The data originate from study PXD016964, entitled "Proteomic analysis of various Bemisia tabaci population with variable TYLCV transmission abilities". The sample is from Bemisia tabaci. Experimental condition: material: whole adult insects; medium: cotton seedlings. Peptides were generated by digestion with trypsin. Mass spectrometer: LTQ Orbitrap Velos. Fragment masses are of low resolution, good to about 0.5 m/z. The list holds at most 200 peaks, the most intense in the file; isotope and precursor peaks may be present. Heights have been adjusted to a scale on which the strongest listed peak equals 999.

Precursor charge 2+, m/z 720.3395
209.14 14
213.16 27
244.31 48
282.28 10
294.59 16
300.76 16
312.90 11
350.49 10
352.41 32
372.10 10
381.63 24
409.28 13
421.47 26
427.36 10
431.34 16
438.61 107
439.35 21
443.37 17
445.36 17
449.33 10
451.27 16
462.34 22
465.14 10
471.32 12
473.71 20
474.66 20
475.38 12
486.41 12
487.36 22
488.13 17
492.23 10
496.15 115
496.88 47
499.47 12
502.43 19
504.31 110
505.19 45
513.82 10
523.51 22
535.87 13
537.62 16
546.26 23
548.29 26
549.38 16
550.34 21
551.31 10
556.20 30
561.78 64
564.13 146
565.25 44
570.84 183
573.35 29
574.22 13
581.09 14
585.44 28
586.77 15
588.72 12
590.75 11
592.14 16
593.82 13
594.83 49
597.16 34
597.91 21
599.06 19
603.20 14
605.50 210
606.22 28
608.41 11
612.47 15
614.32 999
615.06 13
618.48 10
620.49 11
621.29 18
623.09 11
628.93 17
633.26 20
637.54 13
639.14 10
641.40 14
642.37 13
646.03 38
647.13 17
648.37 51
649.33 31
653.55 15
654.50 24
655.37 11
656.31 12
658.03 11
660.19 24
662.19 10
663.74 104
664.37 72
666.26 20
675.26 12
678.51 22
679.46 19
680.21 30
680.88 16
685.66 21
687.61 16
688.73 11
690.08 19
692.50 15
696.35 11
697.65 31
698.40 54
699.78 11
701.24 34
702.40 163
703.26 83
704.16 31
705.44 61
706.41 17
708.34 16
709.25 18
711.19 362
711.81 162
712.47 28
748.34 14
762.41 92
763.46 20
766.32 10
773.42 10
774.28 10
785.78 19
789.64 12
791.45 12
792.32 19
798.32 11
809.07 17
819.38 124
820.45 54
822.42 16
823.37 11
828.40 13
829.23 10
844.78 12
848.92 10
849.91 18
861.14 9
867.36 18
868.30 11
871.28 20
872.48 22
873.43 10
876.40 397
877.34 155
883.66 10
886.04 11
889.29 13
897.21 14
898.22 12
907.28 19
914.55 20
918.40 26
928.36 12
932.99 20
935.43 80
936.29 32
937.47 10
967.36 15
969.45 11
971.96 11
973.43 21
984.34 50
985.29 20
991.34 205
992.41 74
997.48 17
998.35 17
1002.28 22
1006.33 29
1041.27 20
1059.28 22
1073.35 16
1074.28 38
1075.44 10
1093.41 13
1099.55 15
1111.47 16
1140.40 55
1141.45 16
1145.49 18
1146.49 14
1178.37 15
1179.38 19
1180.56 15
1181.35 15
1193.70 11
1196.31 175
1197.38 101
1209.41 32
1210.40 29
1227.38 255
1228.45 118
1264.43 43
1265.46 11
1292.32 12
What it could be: {"IVSC[Methylthio]N[Deamidated]GGGGPLGHPK": "99%"}
Mods: methylthio (MMTS) blocking on C4 and deamidation on N5
Formula: C60H98N18O19S2
Error: -3.6 ppm
Intensity explained: 53%
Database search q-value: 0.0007
Precursor neutral mass: 1438.664 Da
Fragment annotation: 213.16: b2, 438.61: y10^2, 496.15: y11^2, 546.26: b5-H2O, 564.13: b5, 565.25: b5 isotope, 570.84: y12^2, 614.32: y13^2, 648.37: y6, 660.19: b7-H2O, 663.74: y14^2, 705.44: y7, 706.41: y7 isotope, 711.19: prec-H2O^2, 762.41: y8, 763.46: y8 isotope, 819.38: y9, 820.45: y9 isotope, 876.40: y10, 877.34: y10 isotope, 984.34: b11-H2O, 985.29: b11-H2O isotope, 991.34: y11, 992.41: y11 isotope, 1002.28: b11, 1059.28: b12, 1140.40: y12, 1141.45: y12 isotope, 1196.31: b13, 1197.38: b13 isotope, 1209.41: y13-H2O, 1227.38: y13, 1228.45: y13 isotope